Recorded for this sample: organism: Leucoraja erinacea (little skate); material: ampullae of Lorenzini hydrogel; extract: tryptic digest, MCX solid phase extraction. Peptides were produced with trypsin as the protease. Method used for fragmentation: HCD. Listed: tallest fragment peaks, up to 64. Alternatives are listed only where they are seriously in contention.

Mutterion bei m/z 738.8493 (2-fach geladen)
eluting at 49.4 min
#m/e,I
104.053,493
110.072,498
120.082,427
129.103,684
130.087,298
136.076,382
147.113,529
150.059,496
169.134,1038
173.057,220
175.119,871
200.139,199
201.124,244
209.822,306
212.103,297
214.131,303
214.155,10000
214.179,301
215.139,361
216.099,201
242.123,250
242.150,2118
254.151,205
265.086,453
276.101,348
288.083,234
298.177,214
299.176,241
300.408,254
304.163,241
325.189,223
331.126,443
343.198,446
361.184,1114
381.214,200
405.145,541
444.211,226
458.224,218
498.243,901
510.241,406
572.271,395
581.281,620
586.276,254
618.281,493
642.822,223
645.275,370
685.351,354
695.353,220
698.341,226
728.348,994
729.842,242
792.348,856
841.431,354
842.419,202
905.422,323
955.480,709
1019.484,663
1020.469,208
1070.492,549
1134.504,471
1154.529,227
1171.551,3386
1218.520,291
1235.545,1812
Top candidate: [Carbamidomethyl]-AITDNLFM[Oxidation]HGER
Reliability: moderate, 65%
Measured neutral mass: 1475.684 Da
What each peak is:
ion	m/z
y1	175.119
y2	304.163
y3	361.184
y4	498.243
y5	645.275
y6	792.348
y7	905.422
y8	1019.484
y8 2+	510.241
y9	1134.504
y10	1235.545
y10 2+	618.281
b2	242.150
b3	343.198
b4	458.224
b5	572.271
b6	685.351
y5-CH4SO	581.281
y6-CH4SO	728.348
y7-CH4SO	841.431
y7-H2O 2+	444.211
y8-CH4SO	955.480
y10-CH4SO	1171.551
y10-NH3	1218.520
y10-CH4SO 2+	586.276
b3-H2O	325.189
a2	214.155
parent-H2O 2+	729.842
IT internal	215.139
TDN internal	331.126
immonium M	104.053
immonium H	110.072
immonium F	120.082